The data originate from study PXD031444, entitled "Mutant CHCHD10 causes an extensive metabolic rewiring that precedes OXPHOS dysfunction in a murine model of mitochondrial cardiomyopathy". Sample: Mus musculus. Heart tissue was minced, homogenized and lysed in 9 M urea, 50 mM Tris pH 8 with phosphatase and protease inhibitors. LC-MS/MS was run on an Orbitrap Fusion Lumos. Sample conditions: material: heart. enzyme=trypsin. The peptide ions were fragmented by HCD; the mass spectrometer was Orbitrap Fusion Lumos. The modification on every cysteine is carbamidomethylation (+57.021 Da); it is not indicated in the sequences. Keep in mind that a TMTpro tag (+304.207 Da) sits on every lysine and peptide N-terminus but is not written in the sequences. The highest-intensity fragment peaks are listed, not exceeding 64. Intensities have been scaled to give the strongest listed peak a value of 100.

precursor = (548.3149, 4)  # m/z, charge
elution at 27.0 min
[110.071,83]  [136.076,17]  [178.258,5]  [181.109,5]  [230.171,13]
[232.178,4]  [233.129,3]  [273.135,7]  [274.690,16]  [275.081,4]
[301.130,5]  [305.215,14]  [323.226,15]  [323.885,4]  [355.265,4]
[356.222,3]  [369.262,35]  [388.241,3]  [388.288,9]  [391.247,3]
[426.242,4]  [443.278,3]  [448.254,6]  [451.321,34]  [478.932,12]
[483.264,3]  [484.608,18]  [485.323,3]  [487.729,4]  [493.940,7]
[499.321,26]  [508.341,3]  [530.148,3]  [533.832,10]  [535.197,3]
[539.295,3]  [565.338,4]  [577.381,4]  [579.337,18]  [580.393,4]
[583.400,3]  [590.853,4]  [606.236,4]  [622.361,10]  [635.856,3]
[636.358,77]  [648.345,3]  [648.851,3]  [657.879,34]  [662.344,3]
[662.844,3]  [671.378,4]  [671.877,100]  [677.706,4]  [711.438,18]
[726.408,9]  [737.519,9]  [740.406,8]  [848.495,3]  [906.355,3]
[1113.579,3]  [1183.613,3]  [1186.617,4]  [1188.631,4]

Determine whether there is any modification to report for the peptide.
No modifications to list.

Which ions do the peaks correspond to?
451.32 [y1], 274.69 [y2++], 711.44 [y3], 356.22 [y3++], 848.50 [y4], 737.52 [b1], 369.26 [b1++], 499.32 [b3++], 579.34 [b4++], 636.36 [b5++], 671.88 [b6++], 740.41 [b7++], 493.94 [b7+++], 273.14 [int(HY-CO)], 275.08 [int(CN)], 301.13 [int(HY)], 535.20 [int(PYCN)], 606.24 [int(PYCNA)], 110.07 [immonium H], 136.08 [immonium Y], 305.22 [whole tag]

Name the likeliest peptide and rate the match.
1) KPYCNAHYPK, 99%

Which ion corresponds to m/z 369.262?
The signal at m/z 369.262 corresponds to b1++, namely the first residue (K), charge 2+.

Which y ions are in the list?
y1, y2, y3 and y4.

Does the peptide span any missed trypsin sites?
Zero.

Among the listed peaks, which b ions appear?
b1, b3, b4, b5, b6 and b7.